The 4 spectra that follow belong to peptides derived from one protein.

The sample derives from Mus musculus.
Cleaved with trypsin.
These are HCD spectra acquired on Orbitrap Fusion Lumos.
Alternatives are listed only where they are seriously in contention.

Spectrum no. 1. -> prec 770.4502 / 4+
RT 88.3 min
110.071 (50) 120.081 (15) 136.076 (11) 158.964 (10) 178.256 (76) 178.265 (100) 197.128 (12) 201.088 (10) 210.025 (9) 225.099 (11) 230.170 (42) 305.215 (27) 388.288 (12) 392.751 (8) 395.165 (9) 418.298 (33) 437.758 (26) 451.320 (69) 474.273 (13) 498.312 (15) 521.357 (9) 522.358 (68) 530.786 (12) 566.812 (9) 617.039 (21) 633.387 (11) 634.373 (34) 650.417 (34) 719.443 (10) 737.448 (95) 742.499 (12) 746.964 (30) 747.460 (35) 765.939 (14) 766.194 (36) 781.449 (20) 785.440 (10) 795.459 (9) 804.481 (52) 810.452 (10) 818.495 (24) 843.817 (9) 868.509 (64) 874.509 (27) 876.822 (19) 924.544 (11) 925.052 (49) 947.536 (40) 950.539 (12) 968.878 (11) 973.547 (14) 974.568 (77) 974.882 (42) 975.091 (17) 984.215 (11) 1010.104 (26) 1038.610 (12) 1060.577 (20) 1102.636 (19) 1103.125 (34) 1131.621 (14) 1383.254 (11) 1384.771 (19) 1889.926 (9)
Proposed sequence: [TMTpro]-LSEIAELK[TMTpro]DQLVAGEHSQAK[TMTpro]
Conf.: 99%
Not ruled out: none
Fragment ions:
110.071 (50) [immonium H] 120.081 (15) [n/a] 136.076 (11) [n/a] 158.964 (10) [n/a] 178.256 (76) [n/a] 178.265 (100) [n/a] 197.128 (12) [n/a] 201.088 (10) [int. AE] 210.025 (9) [n/a] 225.099 (11) [int. HS] 230.170 (42) [n/a] 305.215 (27) [intact tag] 388.288 (12) [n/a] 392.751 (8) [n/a] 395.165 (9) [int. AGEH] 418.298 (33) [b1] 437.758 (26) [y5^2] 451.320 (69) [y1] 474.273 (13) [n/a] 498.312 (15) [n/a] 521.357 (9) [n/a] 522.358 (68) [y2] 530.786 (12) [y7^2] 566.812 (9) [n/a] 617.039 (21) [n/a] 633.387 (11) [y3-NH3] 634.373 (34) [b3] 650.417 (34) [y3] 719.443 (10) [y4-H2O] 737.448 (95) [y4] 742.499 (12) [n/a] 746.964 (30) [b8^2] 747.460 (35) [b4] 765.939 (14) [prec-H2O^4] 766.194 (36) [prec-NH3^4] 781.449 (20) [b16^3] 785.440 (10) [n/a] 795.459 (9) [n/a] 804.481 (52) [b9^2] 810.452 (10) [b17^3] 818.495 (24) [b5] 843.817 (9) [n/a] 868.509 (64) [b10^2] 874.509 (27) [y5] 876.822 (19) [b19^3] 924.544 (11) [n/a] 925.052 (49) [b11^2] 947.536 (40) [b6] 950.539 (12) [n/a] 968.878 (11) [n/a] 973.547 (14) [n/a] 974.568 (77) [n/a] 974.882 (42) [n/a] 975.091 (17) [n/a] 984.215 (11) [n/a] 1010.104 (26) [b13^2] 1038.610 (12) [b14^2] 1060.577 (20) [y7] 1102.636 (19) [n/a] 1103.125 (34) [b15^2] 1131.621 (14) [y8] 1383.254 (11) [n/a] 1384.771 (19) [n/a] 1889.926 (9) [n/a]

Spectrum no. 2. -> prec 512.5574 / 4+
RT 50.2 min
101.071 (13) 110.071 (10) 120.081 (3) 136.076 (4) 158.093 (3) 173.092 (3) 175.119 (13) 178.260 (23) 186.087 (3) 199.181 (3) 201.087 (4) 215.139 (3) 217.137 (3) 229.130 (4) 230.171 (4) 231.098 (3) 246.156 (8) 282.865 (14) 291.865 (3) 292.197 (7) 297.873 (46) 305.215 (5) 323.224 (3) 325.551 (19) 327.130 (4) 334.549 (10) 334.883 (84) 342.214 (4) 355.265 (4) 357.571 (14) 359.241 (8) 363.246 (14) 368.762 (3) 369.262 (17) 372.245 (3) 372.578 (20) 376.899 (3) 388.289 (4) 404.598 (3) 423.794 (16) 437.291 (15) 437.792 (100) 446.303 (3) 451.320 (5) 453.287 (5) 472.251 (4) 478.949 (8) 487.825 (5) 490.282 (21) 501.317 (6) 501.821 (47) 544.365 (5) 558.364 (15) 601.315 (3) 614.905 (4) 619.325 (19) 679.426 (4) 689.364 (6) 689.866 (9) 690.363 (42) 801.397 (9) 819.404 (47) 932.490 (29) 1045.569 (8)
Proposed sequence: [TMTpro]-K[TMTpro]HQLLEAEMLAR
Conf.: 99%
Not ruled out: none
Fragment ions:
101.071 (13) [immonium Q] 110.071 (10) [immonium H] 120.081 (3) [n/a] 136.076 (4) [n/a] 158.093 (3) [y1-NH3] 173.092 (3) [int. EA-CO] 175.119 (13) [y1] 178.260 (23) [n/a] 186.087 (3) [n/a] 199.181 (3) [n/a] 201.087 (4) [int. EA] 215.139 (3) [n/a] 217.137 (3) [n/a] 229.130 (4) [y2-NH3] 230.171 (4) [n/a] 231.098 (3) [n/a] 246.156 (8) [y2] 282.865 (14) [n/a] 291.865 (3) [n/a] 292.197 (7) [b2^3] 297.873 (46) [n/a] 305.215 (5) [intact tag] 323.224 (3) [n/a] 325.551 (19) [n/a] 327.130 (4) [n/a] 334.549 (10) [n/a] 334.883 (84) [b3^3] 342.214 (4) [y3-NH3] 355.265 (4) [n/a] 357.571 (14) [n/a] 359.241 (8) [y3] 363.246 (14) [n/a] 368.762 (3) [n/a] 369.262 (17) [b1^2] 372.245 (3) [n/a] 372.578 (20) [b4^3] 376.899 (3) [n/a] 388.289 (4) [n/a] 404.598 (3) [n/a] 423.794 (16) [n/a] 437.291 (15) [n/a] 437.792 (100) [b2^2] 446.303 (3) [n/a] 451.320 (5) [n/a] 453.287 (5) [b6^3] 472.251 (4) [n/a] 478.949 (8) [n/a] 487.825 (5) [n/a] 490.282 (21) [y4] 501.317 (6) [n/a] 501.821 (47) [b3^2] 544.365 (5) [n/a] 558.364 (15) [b4^2] 601.315 (3) [y5-H2O] 614.905 (4) [b5^2] 619.325 (19) [y5] 679.426 (4) [b6^2] 689.364 (6) [n/a] 689.866 (9) [n/a] 690.363 (42) [y6] 801.397 (9) [y7-H2O] 819.404 (47) [y7] 932.490 (29) [y8] 1045.569 (8) [y9]

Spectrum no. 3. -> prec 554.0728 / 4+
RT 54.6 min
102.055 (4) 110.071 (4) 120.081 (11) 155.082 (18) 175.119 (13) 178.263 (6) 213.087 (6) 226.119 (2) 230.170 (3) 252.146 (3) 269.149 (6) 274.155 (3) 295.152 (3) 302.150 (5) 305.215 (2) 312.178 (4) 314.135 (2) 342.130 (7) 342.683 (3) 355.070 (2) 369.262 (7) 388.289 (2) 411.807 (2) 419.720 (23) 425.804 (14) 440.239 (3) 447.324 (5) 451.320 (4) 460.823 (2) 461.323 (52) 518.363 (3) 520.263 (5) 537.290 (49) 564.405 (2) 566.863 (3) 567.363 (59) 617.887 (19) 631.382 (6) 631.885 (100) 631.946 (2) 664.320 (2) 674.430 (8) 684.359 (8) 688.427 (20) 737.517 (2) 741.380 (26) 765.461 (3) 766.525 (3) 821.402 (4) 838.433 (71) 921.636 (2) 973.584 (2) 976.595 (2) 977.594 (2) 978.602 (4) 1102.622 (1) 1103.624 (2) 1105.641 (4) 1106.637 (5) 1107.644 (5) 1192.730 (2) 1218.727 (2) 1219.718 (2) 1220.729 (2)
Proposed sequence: [TMTpro]-K[TMTpro]LAPDELPGFPQHR
Conf.: 99%
Not ruled out: none
Fragment ions:
102.055 (4) [immonium E] 110.071 (4) [immonium H] 120.081 (11) [immonium F] 155.082 (18) [int. PG] 175.119 (13) [y1] 178.263 (6) [n/a] 213.087 (6) [int. PD] 226.119 (2) [int. PQ] 230.170 (3) [n/a] 252.146 (3) [n/a] 269.149 (6) [y4^2] 274.155 (3) [n/a] 295.152 (3) [y2-NH3] 302.150 (5) [int. PGF] 305.215 (2) [intact tag] 312.178 (4) [y2] 314.135 (2) [n/a] 342.130 (7) [int. PDE] 342.683 (3) [y5^2] 355.070 (2) [n/a] 369.262 (7) [b1^2] 388.289 (2) [n/a] 411.807 (2) [n/a] 419.720 (23) [y7^2] 425.804 (14) [b2^2] 440.239 (3) [y3] 447.324 (5) [n/a] 451.320 (4) [n/a] 460.823 (2) [n/a] 461.323 (52) [b3^2] 518.363 (3) [n/a] 520.263 (5) [y4-NH3] 537.290 (49) [y4] 564.405 (2) [n/a] 566.863 (3) [n/a] 567.363 (59) [b5^2] 617.887 (19) [n/a] 631.382 (6) [n/a] 631.885 (100) [b6^2] 631.946 (2) [n/a] 664.320 (2) [int. PGFPQH] 674.430 (8) [n/a] 684.359 (8) [y5] 688.427 (20) [b7^2] 737.517 (2) [b1] 741.380 (26) [y6] 765.461 (3) [b9^2] 766.525 (3) [n/a] 821.402 (4) [y7-NH3] 838.433 (71) [y7] 921.636 (2) [b3] 973.584 (2) [n/a] 976.595 (2) [n/a] 977.594 (2) [n/a] 978.602 (4) [n/a] 1102.622 (1) [n/a] 1103.624 (2) [n/a] 1105.641 (4) [n/a] 1106.637 (5) [n/a] 1107.644 (5) [n/a] 1192.730 (2) [n/a] 1218.727 (2) [n/a] 1219.718 (2) [n/a] 1220.729 (2) [n/a]

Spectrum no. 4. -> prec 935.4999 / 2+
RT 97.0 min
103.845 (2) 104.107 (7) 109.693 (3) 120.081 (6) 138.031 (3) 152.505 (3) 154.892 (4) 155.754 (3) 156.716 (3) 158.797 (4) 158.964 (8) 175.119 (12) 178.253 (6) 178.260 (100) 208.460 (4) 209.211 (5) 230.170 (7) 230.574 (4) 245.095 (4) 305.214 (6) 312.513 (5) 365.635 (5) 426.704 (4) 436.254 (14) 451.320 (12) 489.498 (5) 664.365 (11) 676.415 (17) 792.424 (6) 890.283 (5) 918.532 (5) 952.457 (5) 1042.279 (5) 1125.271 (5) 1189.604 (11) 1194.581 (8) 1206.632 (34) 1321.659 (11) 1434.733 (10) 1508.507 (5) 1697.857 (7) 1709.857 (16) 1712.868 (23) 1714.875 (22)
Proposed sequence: [TMTpro]-MLDQC[Carbamidomethyl]LELQLFR
Conf.: 99%
Not ruled out: none
Fragment ions:
103.845 (2) [n/a] 104.107 (7) [n/a] 109.693 (3) [n/a] 120.081 (6) [immonium F] 138.031 (3) [n/a] 152.505 (3) [n/a] 154.892 (4) [n/a] 155.754 (3) [n/a] 156.716 (3) [n/a] 158.797 (4) [n/a] 158.964 (8) [n/a] 175.119 (12) [y1] 178.253 (6) [n/a] 178.260 (100) [n/a] 208.460 (4) [n/a] 209.211 (5) [n/a] 230.170 (7) [n/a] 230.574 (4) [n/a] 245.095 (4) [n/a] 305.214 (6) [intact tag] 312.513 (5) [n/a] 365.635 (5) [n/a] 426.704 (4) [n/a] 436.254 (14) [b1] 451.320 (12) [n/a] 489.498 (5) [n/a] 664.365 (11) [b3] 676.415 (17) [y5] 792.424 (6) [b4] 890.283 (5) [n/a] 918.532 (5) [y7] 952.457 (5) [b5] 1042.279 (5) [n/a] 1125.271 (5) [n/a] 1189.604 (11) [y9-NH3] 1194.581 (8) [b7] 1206.632 (34) [y9] 1321.659 (11) [y10] 1434.733 (10) [y11] 1508.507 (5) [n/a] 1697.857 (7) [n/a] 1709.857 (16) [n/a] 1712.868 (23) [n/a] 1714.875 (22) [n/a]

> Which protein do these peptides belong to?
Spectrin alpha chain, erythrocytic 1 (Spta1, P08032).